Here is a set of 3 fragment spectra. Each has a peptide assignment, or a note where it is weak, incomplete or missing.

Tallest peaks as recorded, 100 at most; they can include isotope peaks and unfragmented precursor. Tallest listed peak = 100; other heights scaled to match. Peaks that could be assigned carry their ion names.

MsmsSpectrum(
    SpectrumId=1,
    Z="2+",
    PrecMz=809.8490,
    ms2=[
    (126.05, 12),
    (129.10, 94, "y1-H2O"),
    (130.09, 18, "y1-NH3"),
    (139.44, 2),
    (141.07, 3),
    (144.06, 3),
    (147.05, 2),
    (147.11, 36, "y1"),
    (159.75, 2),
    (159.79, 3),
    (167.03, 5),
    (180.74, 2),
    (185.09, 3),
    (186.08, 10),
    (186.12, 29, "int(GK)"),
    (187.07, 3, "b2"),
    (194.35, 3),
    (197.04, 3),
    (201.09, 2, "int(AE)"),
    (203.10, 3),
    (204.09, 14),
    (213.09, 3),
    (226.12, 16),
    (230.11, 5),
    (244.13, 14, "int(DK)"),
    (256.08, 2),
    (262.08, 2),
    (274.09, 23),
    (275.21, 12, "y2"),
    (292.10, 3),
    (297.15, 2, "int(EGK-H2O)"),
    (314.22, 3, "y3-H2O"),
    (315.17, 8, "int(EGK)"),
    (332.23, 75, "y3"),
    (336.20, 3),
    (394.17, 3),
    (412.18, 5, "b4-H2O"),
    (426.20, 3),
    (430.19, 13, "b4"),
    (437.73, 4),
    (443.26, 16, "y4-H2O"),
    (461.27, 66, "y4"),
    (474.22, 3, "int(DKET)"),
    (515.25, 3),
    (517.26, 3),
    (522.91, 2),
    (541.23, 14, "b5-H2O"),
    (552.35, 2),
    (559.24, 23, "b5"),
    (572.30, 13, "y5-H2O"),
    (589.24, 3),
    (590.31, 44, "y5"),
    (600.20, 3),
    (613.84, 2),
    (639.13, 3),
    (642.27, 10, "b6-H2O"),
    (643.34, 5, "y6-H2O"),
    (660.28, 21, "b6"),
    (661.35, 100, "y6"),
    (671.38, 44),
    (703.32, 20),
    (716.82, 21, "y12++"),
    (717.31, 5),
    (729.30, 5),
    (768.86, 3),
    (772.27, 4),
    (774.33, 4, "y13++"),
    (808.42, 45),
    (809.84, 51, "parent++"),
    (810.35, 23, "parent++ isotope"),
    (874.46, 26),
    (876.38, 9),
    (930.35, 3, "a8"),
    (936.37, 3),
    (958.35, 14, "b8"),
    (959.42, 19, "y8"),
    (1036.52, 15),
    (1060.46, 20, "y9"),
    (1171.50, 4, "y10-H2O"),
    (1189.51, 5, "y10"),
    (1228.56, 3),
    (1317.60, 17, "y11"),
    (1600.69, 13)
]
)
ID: ADDKETC(+47.98)FAEEGKK 0.90
Elemental formula: C65H103N17O29S | Theoretical neutral mass: 1617.6828 Da | Matched intensity: 70% | Observed mass: 1617.683 Da | Order not fixed by the main ion series: C7-F8

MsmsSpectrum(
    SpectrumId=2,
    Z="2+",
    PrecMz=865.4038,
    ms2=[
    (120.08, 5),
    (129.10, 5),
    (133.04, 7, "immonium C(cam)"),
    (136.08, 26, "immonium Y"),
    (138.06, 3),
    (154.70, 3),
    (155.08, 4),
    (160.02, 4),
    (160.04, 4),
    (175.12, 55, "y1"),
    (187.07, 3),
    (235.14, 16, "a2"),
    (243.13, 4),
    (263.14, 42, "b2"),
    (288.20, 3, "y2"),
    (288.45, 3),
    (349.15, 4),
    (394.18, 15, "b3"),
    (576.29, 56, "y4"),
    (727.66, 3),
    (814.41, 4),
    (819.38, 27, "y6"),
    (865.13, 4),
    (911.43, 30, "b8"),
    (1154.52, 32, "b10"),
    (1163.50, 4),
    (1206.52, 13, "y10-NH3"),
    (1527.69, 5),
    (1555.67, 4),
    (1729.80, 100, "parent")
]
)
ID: YVMLPVADQDQC(+57.02)IR, carrying a sodium ion in place of a proton (+21.982 Da) at an undetermined site 0.40
Observed mass: 1728.793 Da

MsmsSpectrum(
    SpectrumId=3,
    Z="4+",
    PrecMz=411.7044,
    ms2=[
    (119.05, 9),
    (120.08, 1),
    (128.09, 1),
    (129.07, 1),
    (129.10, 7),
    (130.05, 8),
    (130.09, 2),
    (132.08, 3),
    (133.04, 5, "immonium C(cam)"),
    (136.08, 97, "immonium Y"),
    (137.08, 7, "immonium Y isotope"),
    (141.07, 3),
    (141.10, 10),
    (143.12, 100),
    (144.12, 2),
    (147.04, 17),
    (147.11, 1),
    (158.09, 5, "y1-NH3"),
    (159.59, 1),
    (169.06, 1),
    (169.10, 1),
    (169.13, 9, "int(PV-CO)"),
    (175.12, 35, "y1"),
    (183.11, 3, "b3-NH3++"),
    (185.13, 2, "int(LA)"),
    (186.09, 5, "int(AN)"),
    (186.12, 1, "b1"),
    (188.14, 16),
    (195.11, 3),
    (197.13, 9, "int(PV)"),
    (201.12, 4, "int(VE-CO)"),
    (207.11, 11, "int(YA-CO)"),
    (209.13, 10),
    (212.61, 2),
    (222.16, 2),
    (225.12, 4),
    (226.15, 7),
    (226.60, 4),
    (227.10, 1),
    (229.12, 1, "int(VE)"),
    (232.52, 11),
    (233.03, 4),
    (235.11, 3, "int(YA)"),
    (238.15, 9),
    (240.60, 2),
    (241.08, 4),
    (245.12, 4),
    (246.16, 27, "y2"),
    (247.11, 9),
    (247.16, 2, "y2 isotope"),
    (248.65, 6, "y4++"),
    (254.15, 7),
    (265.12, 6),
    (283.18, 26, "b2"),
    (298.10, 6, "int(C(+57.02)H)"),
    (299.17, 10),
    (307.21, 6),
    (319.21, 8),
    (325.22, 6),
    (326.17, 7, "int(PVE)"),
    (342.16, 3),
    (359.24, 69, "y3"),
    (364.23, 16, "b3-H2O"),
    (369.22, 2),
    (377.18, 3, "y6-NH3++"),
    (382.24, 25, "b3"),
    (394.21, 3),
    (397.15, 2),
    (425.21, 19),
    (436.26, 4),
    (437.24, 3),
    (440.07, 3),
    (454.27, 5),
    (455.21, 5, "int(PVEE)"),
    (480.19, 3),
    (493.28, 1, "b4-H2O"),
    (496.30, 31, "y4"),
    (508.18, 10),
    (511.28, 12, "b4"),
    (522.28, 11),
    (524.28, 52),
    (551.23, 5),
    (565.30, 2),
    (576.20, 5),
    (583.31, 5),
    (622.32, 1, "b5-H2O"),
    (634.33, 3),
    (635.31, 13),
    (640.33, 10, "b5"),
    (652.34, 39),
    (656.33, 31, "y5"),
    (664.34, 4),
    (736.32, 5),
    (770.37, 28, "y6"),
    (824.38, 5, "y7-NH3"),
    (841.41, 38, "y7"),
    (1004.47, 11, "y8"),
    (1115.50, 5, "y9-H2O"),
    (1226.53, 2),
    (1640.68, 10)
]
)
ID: (+57.02)-KPVEEYANC(+57.02)HLAR 0.60; else KPVE(+57.02)EYANC(+57.02)HLAR 0.10; else K(+57.02)PVEEYANC(+57.02)HLAR 0.10; else KPVEE(+57.02)YANC(+57.02)HLAR 0.05
The site of the modification is ambiguous.
Observed mass: 1642.788 Da

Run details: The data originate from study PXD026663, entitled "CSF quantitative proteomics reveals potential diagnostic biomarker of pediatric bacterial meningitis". Sample source (organism): Homo sapiens. Label-free proteomics of cerebrospinal fluid from children with bacterial meningitis, viral meningitis and non-infected hospital controls. The aim is to find proteins that distinguish bacterial meningitis from the other groups as diagnostic biomarkers. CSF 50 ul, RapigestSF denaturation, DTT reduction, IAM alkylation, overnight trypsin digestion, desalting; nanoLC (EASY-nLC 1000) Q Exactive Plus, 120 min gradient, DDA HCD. Enzyme: trypsin. Fragment peaks have been charge-reduced to 1+ wherever their charge could be determined.